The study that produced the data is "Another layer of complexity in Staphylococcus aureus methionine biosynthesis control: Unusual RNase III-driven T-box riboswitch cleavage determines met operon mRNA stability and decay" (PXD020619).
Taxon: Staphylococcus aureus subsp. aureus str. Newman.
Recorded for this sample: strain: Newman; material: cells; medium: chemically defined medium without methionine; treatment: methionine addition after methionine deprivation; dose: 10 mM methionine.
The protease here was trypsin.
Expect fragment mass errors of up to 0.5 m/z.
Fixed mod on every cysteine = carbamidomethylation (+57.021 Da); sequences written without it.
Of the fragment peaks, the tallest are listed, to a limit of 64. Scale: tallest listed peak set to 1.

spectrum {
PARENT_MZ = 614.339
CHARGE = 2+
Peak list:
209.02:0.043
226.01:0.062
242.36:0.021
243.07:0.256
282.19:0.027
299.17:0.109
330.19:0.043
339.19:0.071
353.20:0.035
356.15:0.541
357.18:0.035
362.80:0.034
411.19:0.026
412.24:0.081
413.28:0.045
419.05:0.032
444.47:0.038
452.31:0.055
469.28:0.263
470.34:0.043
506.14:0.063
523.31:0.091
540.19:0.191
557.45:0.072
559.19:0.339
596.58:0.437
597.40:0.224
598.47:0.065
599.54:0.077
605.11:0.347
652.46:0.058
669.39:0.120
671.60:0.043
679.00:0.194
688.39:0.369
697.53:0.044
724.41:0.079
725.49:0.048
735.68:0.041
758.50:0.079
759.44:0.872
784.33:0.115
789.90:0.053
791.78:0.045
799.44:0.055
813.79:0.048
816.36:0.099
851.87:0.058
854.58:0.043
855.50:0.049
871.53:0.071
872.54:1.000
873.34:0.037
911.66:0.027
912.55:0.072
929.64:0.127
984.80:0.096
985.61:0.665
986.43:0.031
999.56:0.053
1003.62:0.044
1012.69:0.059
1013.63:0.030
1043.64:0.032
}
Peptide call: NQILAEFLNR(+10)
Conf.: high, 99%
Mods: a heavy SILAC label on R10; Share of listed intensity explained: 71%; Cleavages seen: 9 of 9; From protein: Glycosyl transferase group 2 family protein (NWMN_0192, A0A0H3KA99); Protein positions: 243-252; Taxon: Staphylococcus aureus; Precursor neutral mass: 1226.663 Da
Peak assignments:
226.01 b2-NH3
243.07 b2
282.19 y2-NH3
299.17 y2
339.19 b3-NH3
356.15 b3
357.18 b3 13C
412.24 y3
452.31 b4-NH3
469.28 b4
470.34 b4 13C
523.31 b5-NH3
540.19 b5
557.45 y9 2+
559.19 y4
605.11 prec-H2O 2+
669.39 b6
688.39 y5
759.44 y6
799.44 b7-NH3
816.36 b7
855.50 y7-NH3
872.54 y7
873.34 y7 13C
912.55 b8-NH3
929.64 b8
985.61 y8
986.43 y8 13C
1043.64 b9